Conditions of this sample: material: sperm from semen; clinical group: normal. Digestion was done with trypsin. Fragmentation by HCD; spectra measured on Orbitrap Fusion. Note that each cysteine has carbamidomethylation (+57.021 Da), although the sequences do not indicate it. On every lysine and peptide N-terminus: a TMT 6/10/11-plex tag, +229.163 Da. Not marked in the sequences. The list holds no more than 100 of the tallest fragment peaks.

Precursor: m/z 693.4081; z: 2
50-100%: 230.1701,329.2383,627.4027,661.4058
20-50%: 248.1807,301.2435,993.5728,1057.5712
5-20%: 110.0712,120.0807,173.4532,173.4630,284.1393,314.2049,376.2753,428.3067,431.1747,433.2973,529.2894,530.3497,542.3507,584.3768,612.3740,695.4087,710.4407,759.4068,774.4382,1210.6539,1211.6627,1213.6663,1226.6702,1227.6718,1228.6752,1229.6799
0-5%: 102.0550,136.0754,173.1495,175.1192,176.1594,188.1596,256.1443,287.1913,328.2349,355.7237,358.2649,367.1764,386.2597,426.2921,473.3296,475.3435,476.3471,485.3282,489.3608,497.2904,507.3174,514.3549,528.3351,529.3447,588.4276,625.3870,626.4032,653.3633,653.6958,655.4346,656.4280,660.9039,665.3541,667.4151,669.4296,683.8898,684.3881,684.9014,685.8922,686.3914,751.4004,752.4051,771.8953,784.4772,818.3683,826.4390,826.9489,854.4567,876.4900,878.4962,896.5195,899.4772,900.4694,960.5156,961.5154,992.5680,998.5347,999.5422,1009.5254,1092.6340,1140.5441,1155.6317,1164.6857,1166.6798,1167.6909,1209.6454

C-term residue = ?
K (lysine).

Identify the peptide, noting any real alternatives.
VPWM(ox)PPGK
Match confidence: high

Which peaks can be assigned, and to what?
y1 +K 376.2753 | y2 +G 433.2973 | y3 +P 530.3497 | y4 +P 627.4027 | y4²⁺ 314.2049 | y5 +M(ox) 774.4382 | y6 +W 960.5156 | y7 +P 1057.5712 | y7²⁺ 529.2894 | b1 +V 329.2383 | b2 +P 426.2921 | b3 +W 612.3740 | b4 +M(ox) 759.4068 | y1-H2O 358.2649 | y5-CH4SO 710.4407 | y6-CH4SO 896.5195 | y7-CH4SO 993.5728 | y7-CH4SO²⁺ 497.2904 | b4-CH4SO 695.4087 | a1 301.2435 | a3 584.3768 | parent-CH4SO²⁺ 661.4058 | int. PWM(ox) 431.1747 | tag ion 230.1701

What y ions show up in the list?
y1, y2, y3, y4, y5, y6 and y7.